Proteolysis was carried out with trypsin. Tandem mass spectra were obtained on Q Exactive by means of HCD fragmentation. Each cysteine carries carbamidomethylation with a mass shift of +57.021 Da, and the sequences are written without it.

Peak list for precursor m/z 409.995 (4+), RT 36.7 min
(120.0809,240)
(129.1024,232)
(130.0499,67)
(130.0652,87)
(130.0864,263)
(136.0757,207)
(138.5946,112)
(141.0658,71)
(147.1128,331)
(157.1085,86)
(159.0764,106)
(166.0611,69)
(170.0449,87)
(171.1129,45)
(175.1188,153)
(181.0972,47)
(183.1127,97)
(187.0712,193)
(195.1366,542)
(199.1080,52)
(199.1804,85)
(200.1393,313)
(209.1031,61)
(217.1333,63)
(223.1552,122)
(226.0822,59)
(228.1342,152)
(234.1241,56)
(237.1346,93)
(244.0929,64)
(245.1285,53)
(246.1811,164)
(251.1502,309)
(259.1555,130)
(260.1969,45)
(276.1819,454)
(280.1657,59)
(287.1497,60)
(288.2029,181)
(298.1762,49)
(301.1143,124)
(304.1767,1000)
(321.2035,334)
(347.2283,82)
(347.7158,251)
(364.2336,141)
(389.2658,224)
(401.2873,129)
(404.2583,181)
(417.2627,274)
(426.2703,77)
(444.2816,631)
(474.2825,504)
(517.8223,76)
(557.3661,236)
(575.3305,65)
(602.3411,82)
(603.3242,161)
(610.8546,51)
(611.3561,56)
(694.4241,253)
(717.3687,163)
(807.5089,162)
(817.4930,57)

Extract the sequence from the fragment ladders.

The precursor's neutral mass is 1635.951 Da, given m/z 409.995 and charge 4+.

y series, C-terminal residue first, counted from water plus a proton (19.018):
y1 147.1128: +128.0950 = K
y2 246.1811: +99.0683 = V
y3 347.2283: +101.0472 = T
y4 444.2816: +97.0533 = P
y5 557.3661: +113.0845 = L/I
y6 694.4241: +137.0580 = H
y7 807.5089: +113.0848 = L/I
Final y -> MH+: 829.45 = an unresolved gap

Starting from a proton (1.007), the b series reads from the N-terminus:
b2 304.1767: +303.1694 = a gap that fits F + R (order open)
b3 417.2627: +113.0860 = L/I
b4 474.2825: +57.0198 = G
b5 603.3242: +129.0417 = E
b6 717.3687: +114.0445 = N

Between the cleavages of b 717.3687 and y 807.5089, by the precursor mass: 113.09 = L/I

Result: [303.1694 Da]LGENLLHLPTVK, incomplete where a mass is shown. Leu and Ile weigh the same, so both are written L.

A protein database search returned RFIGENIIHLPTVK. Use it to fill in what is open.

The gap of 303.1694 is RF, calculated 303.170.
Calculated mass 1635.946 Da; observed 1635.951 Da.

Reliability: 99%
Assignments: b2 at 304.1767; y4 at 444.2816; b4 at 474.2825; a2 at 276.1819; y1 at 147.1128; int. NI-CO at 200.1393; int. IH at 251.1502; b3 at 417.2627; y1-NH3 at 130.0864; y6 at 694.4241; y6^2 at 347.7158; Imm-F at 120.0809; y5 at 557.3661; y1-H2O at 129.1024; a3 at 389.2658; int. GE at 187.0712; y7^2 at 404.2583; y2 at 246.1811; b6 at 717.3687; y7 at 807.5089; b5 at 603.3242; int. NI at 228.1342; int. IIH at 364.2336; int. GEN at 301.1143; int. IH-CO at 223.1552; int. GE-CO at 159.0764; y11-NH3^2 at 602.3411; y3 at 347.2283; y4-H2O at 426.2703; y9^2 at 517.8223; a5 at 575.3305; int. EN at 244.0929; b2-NH3 at 287.1497; int. EN-H2O at 226.0822; int. PTV-H2O at 280.1657; y11^2 13C at 611.3561; int. PT at 199.1080; y11^2 at 610.8546; int. PTV at 298.1762; int. PT-H2O at 181.0972; int. IG at 171.1129